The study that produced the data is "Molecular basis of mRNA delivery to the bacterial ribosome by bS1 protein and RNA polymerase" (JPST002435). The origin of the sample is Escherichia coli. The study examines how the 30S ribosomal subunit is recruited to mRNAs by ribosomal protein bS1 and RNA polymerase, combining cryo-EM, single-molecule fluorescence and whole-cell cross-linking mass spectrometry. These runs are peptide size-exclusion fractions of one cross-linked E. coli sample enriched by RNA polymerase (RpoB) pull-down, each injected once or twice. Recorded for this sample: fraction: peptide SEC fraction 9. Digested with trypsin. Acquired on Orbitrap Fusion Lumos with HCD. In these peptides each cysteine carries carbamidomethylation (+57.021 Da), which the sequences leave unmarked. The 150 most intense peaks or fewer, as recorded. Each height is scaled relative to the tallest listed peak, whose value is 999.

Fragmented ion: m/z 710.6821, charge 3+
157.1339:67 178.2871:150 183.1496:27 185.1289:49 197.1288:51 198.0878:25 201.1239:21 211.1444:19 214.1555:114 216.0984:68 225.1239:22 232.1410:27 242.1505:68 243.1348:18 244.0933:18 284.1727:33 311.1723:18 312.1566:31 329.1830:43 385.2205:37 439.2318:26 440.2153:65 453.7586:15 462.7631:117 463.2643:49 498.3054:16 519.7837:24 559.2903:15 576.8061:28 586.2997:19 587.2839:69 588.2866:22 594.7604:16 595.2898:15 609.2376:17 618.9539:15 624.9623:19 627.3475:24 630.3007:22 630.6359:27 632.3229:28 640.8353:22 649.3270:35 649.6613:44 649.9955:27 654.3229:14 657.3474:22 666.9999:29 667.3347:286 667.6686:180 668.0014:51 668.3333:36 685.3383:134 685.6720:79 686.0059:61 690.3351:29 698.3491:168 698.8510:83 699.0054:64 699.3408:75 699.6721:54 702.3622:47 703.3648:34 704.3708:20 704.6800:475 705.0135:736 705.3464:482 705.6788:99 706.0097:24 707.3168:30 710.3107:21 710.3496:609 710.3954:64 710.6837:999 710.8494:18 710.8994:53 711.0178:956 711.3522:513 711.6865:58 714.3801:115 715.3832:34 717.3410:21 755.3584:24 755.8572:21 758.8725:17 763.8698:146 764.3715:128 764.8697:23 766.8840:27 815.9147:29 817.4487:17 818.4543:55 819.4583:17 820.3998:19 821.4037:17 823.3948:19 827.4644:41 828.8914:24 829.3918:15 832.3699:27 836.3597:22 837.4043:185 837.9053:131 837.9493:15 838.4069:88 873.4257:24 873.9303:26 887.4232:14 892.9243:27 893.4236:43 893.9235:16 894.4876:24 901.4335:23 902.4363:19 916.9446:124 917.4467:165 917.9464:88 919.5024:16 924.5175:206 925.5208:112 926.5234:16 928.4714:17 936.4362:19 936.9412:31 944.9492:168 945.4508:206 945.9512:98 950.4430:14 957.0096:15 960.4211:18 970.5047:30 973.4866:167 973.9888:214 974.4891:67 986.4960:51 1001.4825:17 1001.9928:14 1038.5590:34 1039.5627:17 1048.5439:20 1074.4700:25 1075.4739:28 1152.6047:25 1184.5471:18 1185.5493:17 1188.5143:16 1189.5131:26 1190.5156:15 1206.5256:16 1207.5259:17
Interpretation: QLSQFMDQNNPLSEITHK (0.99)
Formula: C91H144N26O31S
Mass error: +1.6 ppm
Explained intensity: 67%
Cleavages seen: 16 of 17
Observed mass: 2129.024 Da
Residues the ladder does not order: H17-K18
Peak labels: 710.6837 precursor³⁺, 711.0178 precursor³⁺+i, 705.0135 precursor-NH3³⁺, 711.3522 precursor³⁺+2i, 705.3464 precursor-NH3³⁺+i, 704.6800 precursor-H2O³⁺, 945.4508 y16²⁺+i, 924.5175 y8, 837.4043 y14²⁺, 944.9492 y16²⁺, 698.3491 y12²⁺, 763.8698 y13²⁺, 837.9053 y14²⁺+i, 764.3715 y13²⁺+i, 462.7631 y8²⁺, 714.3801 y6, 214.1555 a2, 925.5208 y8+i, 705.6788 precursor-NH3³⁺+2i, 945.9512 y16²⁺+2i, 838.4069 y14²⁺+2i, 698.8510 y12²⁺+i, 587.2839 b5-NH3, 242.1505 b2, 216.0984 SQ internal, 440.2153 b4-NH3, 711.6865 precursor³⁺+3i, 668.0014 y17³⁺, 463.2643 y8²⁺+i, 893.4236 y15-NH3²⁺+i, 329.1830 b3, 827.4644 y7, 385.2205 y3, 668.3333 y17³⁺+i, 1038.5590 y9, 715.3832 y6+i, 284.1727 y2, 312.1566 b3-NH3, 936.9412 y16-NH3²⁺+i, 576.8061 y10²⁺, 1075.4739 b9-H2O+i, 632.3229 y11-NH3²⁺, 183.1496 PL-CO internal, 832.3699 b7-H2O, 630.6359 y16³⁺+i, 892.9243 y15-NH3²⁺, 439.2318 b4-H2O, 1074.4700 b9-H2O, 1152.6047 y10, 198.0878 SQ-H2O internal, 519.7837 y9²⁺, 627.3475 y5, 828.8914 y14-NH3²⁺, 706.0097 precursor-NH3³⁺+3i, 755.3584 y13-NH3²⁺, 764.8697 y13²⁺+2i, 901.4335 y15²⁺, 640.8353 y11²⁺, 225.1239 b2-NH3, 588.2866 b5-NH3+i, 630.3007 y16³⁺, 755.8572 y13-NH3²⁺+i, 717.3410 b6-H2O, 201.1239 LS internal, 936.4362 y16-NH3²⁺, 211.1444 PL internal, 586.2997 b5-H2O, 244.0933 DQ internal, 311.1723 b3-H2O, 243.1348 EI internal, 960.4211 b8-H2O, 1207.5259 b10+i, 1001.4825 y17²⁺, 1039.5627 y9+i, 893.9235 y15-NH3²⁺+2i, 1188.5143 b10-H2O, 1206.5256 b10, 926.5234 y8+2i, 498.3054 y4, 453.7586 y8-H2O²⁺, 829.3918 y14-NH3²⁺+i, 1001.9928 y17²⁺+i